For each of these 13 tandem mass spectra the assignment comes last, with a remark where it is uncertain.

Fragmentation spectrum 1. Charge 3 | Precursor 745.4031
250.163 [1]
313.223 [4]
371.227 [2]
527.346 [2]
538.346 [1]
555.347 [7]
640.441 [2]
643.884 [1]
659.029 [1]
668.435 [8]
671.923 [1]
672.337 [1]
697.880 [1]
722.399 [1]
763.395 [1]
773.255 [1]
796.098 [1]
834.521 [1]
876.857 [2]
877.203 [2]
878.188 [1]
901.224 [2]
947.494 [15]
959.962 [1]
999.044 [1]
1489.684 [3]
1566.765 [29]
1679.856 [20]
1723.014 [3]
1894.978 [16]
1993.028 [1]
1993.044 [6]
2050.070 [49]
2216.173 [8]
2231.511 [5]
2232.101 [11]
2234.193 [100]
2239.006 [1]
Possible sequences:
  ALGVK(hib)LPETSLFETEETRK, probability 40%
Peak labels: y6 763.395, y13 1566.765, y14 1679.856, y15++ 947.494, y16 1993.044, y17 2050.070, b5 555.347, b6 668.435, a6 640.441, prec 2234.193, int(GVK(hib)) 371.227

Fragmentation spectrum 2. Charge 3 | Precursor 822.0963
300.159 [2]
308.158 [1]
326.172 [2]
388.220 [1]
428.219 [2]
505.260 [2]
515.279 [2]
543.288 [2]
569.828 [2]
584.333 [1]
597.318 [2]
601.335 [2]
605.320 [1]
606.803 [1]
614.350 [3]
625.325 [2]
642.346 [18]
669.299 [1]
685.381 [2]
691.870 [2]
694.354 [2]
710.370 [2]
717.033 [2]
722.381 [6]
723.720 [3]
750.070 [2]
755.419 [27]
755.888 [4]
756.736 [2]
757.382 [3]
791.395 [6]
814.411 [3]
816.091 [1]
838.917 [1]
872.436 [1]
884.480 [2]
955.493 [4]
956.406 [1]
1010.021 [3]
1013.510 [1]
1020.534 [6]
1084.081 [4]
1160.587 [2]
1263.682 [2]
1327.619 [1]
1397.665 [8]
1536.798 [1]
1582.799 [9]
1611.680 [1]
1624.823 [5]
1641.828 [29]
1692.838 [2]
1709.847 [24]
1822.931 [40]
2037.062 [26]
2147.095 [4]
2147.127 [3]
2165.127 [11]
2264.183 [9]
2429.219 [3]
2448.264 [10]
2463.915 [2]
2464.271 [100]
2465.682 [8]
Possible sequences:
  AEVQK(hib)LQALANEQAATAHEVEK, probability 90%
Protein's organism: Mus musculus; Order not shown by the fragments: A1-E2, E12-Q13, A14-K22
Peak labels: y9 955.493, y11++ 606.803, y13 1397.665, y14++ 755.888, y15++ 791.395, y16 1709.847, y17 1822.931, y18 2037.062, y19 2165.127, y19+++ 722.381, y20 2264.183, b3 300.159, b4 428.219, b5 642.346, b6 755.419, b10++ 569.828, y6-H2O 694.354, y16-NH3 1692.838, y18-H2O++ 1010.021, y19-H2O 2147.095, b5-NH3 625.325, a5 614.350, prec-H2O+++ 816.091, prec 2464.271

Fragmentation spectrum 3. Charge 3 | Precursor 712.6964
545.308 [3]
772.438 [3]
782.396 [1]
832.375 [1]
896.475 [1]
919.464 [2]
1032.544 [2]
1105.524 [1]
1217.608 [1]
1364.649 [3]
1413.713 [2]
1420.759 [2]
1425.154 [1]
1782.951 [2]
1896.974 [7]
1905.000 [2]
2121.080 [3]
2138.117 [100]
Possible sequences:
  RDFK(hib)VDQEIM(ox)NIIQER, probability 35%
Peak labels: y4 545.308, y6 772.438, y7 919.464, y8 1032.544, b9 1217.608, b10 1364.649

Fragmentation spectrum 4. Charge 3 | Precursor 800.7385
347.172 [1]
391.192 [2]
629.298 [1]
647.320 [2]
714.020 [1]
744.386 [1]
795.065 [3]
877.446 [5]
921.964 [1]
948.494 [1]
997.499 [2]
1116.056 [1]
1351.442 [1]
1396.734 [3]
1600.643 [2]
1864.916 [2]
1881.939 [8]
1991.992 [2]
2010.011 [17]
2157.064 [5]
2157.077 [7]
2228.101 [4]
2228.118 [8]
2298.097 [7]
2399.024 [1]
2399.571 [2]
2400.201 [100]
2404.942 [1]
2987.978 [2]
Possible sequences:
  TAAFQQDLEAK(hib)YHAVISEHR, probability 35%
Peak labels: y8 948.494, y11 1396.734, y14++ 877.446, y15 1881.939, y16 2010.011, y17 2157.077, y18 2228.118, b4 391.192, b6 647.320, y15-NH3 1864.916, y16-H2O 1991.992, b6-H2O 629.298, prec-NH3+++ 795.065, prec 2400.201, int(AFQ) 347.172

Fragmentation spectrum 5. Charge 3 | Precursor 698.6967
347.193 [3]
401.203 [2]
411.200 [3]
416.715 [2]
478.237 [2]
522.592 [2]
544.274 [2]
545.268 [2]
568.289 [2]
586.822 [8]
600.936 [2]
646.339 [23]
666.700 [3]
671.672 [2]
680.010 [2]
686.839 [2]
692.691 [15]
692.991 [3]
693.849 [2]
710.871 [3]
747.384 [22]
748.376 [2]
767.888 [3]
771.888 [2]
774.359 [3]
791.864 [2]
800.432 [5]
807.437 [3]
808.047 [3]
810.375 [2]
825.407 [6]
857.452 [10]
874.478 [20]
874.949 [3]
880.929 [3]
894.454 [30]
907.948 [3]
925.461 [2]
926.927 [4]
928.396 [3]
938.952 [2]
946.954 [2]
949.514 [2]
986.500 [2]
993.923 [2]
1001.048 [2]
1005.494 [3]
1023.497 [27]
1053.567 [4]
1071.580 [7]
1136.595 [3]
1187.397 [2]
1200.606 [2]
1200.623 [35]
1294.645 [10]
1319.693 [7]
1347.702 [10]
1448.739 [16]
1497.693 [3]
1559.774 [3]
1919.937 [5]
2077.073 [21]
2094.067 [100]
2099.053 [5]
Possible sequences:
  SLTHLTFGK(hib)EFTEAVEAK, probability 90%
Order not shown by the fragments: S1-L5, T6-F7, E13-V15, A17-K18
Peak labels: y3 347.193, y6 646.339, y7 747.384, y8 894.454, y9 1023.497, y11 1294.645, y13++ 771.888, b7 800.432, b8 857.452, b9 1071.580, b10 1200.623, b11 1347.702, b12 1448.739, b16++ 938.952, y9-H2O 1005.494, b9-H2O 1053.567, b13-H2O 1559.774, a11 1319.693, prec-H2O+++ 692.691, prec 2094.067, int(GK(hib)E) 401.203

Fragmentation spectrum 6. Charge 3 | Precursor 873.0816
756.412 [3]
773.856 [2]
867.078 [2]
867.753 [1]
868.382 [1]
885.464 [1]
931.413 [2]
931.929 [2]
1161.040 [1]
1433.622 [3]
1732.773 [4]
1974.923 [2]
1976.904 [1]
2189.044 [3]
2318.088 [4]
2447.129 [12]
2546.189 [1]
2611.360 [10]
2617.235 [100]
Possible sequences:
  AVEEK(hib)IEWLESHQDADIEDFK, probability 40%
Peak labels: y12 1433.622, y13++ 773.856, y14 1732.773, y15++ 931.413, y16 1974.923, y17 2189.044, y18 2318.088, y19 2447.129, y20 2546.189, b6 756.412, b7 885.464, prec-H2O+++ 867.078, prec 2617.235

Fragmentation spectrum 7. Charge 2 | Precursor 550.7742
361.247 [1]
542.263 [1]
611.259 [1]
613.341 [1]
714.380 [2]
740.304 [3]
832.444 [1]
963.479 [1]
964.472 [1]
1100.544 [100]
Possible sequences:
  HMDNLEK(hib)K, probability 35%
Peak labels: y2 361.247, y6 832.444, y7 963.479, b5 611.259, b6 740.304, prec-NH3++ 542.263, prec 1100.544

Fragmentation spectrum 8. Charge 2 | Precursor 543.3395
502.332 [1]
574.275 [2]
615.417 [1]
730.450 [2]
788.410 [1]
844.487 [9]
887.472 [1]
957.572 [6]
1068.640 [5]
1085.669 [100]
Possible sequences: no confident match

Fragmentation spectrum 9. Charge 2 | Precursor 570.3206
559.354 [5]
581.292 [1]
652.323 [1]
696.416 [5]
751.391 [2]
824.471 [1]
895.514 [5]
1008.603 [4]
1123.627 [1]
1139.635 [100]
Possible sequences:
  MLAQHAVK(hib)R, probability 90%
Protein's organism: Mus musculus; Order not shown by the fragments: K8-R9
Peak labels: y4 559.354, y5 696.416, y6 824.471, y7 895.514, y8 1008.603, b5 581.292, b6 652.323, b7 751.391, prec 1139.635

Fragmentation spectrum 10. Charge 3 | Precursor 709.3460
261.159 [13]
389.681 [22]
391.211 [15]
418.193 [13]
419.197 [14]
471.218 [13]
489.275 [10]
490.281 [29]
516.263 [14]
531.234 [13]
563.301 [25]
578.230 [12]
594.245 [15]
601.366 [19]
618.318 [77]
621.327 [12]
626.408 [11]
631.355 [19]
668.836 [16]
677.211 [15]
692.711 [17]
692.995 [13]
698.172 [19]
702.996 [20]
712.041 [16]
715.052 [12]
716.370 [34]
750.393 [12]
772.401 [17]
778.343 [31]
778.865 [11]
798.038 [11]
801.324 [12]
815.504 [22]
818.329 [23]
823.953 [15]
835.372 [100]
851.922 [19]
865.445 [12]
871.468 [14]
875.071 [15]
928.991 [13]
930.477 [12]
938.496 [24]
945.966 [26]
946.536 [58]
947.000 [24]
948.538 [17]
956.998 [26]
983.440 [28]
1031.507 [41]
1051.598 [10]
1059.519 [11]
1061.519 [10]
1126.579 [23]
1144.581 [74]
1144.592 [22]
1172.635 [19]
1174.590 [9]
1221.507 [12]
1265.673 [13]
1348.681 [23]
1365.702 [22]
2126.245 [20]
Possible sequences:
  LDC(cam)LK(hib)SLDLFGC(cam)EVTNR, probability 25%
Peak labels: y4 489.275, y5 618.318, y6 778.343, y6++ 389.681, y7 835.372, y7++ 418.193, b5 716.370, b8 1031.507, b8++ 516.263, b9 1144.592, b11 1348.681, b9-H2O 1126.579

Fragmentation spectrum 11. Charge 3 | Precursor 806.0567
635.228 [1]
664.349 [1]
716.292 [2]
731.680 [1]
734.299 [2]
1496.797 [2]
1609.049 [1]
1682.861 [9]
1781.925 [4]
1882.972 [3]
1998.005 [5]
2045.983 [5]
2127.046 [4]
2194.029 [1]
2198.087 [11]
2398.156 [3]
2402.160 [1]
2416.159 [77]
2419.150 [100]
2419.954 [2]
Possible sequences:
  SMAEDTVDAAVK(hib)FHNLNAGPSR, probability 35%
Peak labels: y13 1496.797, y15 1682.861, y16 1781.925, y17 1882.972, y18 1998.005, y19 2127.046, y20 2198.087, b6 635.228, b7 734.299, b7-H2O 716.292, prec 2416.159

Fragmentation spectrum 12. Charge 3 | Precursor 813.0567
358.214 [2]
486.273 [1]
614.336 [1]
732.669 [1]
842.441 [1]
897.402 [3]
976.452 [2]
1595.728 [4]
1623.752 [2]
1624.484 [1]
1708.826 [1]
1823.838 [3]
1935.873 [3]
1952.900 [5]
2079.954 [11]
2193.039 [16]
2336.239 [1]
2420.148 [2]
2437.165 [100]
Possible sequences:
  MLLQQDLSSYK(hib)FPHLHSC(cam)F, probability 40%
Peak labels: y7 897.402, y12 1595.728, y13 1708.826, y14 1823.838, y15++ 976.452, y16 2079.954, y17 2193.039, b3 358.214, b4 486.273, b5 614.336, b7 842.441, prec 2437.165

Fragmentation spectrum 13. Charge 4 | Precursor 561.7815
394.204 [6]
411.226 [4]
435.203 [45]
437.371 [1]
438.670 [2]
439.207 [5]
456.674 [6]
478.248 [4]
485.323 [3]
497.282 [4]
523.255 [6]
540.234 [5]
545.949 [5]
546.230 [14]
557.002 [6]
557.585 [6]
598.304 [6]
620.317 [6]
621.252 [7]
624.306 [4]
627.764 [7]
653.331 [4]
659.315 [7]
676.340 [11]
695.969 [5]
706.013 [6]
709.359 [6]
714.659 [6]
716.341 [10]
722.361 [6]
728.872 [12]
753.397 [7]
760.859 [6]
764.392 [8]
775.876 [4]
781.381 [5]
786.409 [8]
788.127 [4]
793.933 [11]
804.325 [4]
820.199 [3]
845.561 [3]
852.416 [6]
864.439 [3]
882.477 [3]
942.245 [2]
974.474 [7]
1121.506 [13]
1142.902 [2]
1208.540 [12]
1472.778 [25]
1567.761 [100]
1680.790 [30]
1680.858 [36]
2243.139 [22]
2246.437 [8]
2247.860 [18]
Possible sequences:
  KTLEDEAK(hib)THEAQIQEMR as its M+1 isotope, probability 40%
Peak labels: y3 435.203, y5 676.340, y11++ 728.872, y12++ 764.392, b6 716.341, b10++ 620.317, b13 1567.761, b13+++ 523.255, b14 1680.858, y4-NH3 546.230, y5-NH3 659.315, b13-NH3++ 775.876

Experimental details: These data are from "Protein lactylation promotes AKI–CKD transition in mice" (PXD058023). Species of origin: Mus musculus. The proteins had been digested by trypsin. The instrument was timsTOF Pro. Processing: isotope clusters collapsed and converted to charge 1; other peaks left as measured.